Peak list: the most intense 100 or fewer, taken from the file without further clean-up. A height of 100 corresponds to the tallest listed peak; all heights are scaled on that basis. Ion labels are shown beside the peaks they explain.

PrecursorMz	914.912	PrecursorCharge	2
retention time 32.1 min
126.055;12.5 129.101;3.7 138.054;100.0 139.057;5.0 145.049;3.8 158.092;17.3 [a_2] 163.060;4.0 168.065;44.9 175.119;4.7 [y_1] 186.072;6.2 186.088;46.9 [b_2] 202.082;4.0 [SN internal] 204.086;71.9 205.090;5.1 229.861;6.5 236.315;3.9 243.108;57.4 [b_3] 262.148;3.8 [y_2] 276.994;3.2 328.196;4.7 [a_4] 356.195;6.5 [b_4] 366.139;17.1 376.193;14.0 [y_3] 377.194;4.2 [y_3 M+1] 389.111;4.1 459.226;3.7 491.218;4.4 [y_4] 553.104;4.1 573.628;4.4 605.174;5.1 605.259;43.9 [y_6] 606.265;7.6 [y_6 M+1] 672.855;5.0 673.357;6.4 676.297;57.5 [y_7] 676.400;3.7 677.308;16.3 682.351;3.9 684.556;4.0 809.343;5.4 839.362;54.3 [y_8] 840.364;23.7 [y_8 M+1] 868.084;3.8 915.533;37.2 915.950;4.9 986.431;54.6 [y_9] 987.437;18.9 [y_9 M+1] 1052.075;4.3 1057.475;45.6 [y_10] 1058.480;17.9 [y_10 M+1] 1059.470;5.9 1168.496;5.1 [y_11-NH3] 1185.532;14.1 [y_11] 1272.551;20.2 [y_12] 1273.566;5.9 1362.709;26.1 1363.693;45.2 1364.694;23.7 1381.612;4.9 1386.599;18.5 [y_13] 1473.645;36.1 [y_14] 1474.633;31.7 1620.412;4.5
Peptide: NAGLSNSQAFYAGGDNSR
Estimated confidence: 99%
Modifications: none; Calculated monoisotopic mass: 1827.8136 Da; Matched intensity: 52%; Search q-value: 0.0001; Protein match: C2H2-type domain-containing protein (TGGT1_293630, S7UIR1); Residues: 45-62

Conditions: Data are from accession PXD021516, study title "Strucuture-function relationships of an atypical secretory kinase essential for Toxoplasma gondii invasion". Species of origin: Toxoplasma gondii GT1. Cleaved with trypsin. The instrument used was Q Exactive Plus.